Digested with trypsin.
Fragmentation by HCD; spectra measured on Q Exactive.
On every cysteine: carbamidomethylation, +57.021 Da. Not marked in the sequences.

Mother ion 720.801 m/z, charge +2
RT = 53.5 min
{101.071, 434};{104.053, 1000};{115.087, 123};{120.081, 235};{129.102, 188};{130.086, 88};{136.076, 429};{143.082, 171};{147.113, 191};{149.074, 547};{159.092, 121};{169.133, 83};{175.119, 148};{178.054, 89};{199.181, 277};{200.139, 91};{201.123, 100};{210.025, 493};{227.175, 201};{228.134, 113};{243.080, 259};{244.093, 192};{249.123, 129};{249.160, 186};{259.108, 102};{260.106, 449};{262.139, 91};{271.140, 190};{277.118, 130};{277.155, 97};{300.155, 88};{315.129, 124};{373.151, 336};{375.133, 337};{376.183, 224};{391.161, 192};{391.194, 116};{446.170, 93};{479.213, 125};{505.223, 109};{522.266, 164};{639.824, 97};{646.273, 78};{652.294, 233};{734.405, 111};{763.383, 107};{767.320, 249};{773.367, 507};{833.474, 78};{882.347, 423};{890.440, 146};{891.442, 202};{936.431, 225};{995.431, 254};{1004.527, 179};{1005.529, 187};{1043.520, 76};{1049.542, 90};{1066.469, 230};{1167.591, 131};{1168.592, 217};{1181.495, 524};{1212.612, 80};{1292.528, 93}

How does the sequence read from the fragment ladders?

Given a precursor m/z of 720.801 and a charge of 2+, the neutral mass equals 1439.587 Da.

The y series goes from the C-terminus, and its starting value is water plus a proton (19.018):
y1 147.113: +128.095 = K
y2 262.139: +115.026 = D
y3 376.183: +114.044 = N
y4 505.223: +129.040 = E
y5 652.294: +147.071 = F
y6 767.320: +115.026 = D
y7 882.347: +115.027 = D
y8 995.431: +113.084 = L/I
y9 1066.469: +71.038 = A
y10 1181.495: +115.026 = D
Last y -> MH+ (whole peptide): 259.10 = a gap, perhaps C(+57.02) + V, or M + Q

Starting from a proton (1.007), the b series reads from the N-terminus:
b2 260.106: +259.099 = a gap, perhaps C(+57.02) + V, or M + Q
b3 375.133: +115.027 = D
b4 446.170: +71.037 = A

Sequence with mass gaps: [259.099 Da]DALDDFENDK. Leu and Ile weigh the same, so both are written L.

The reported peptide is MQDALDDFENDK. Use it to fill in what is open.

- MQ: calculated 259.099, observed 259.099
Its calculated mass is 1439.587 Da, and the precursor gives 1439.587.

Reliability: secure
Fragment annotation: {"y1+": 147.113, "y2+": 262.139, "y3+": 376.183, "y4+": 505.223, "y5+": 652.294, "y6+": 767.320, "y7+": 882.347, "y8+": 995.431, "y9+": 1066.469, "y10+": 1181.495, "b2+": 260.106, "b3+": 375.133, "b4+": 446.170, "y1-H2O+": 129.102, "y1-NH3+": 130.086, "y11-NH3+": 1292.528, "y11-H2O++": 646.273, "b2-NH3+": 243.080, "DAL internal": 300.155, "QDA internal": 315.129, "FEN-H2O internal": 373.151, "FEN internal": 391.161, "immonium Q": 101.071, "immonium M": 104.053, "immonium F": 120.081}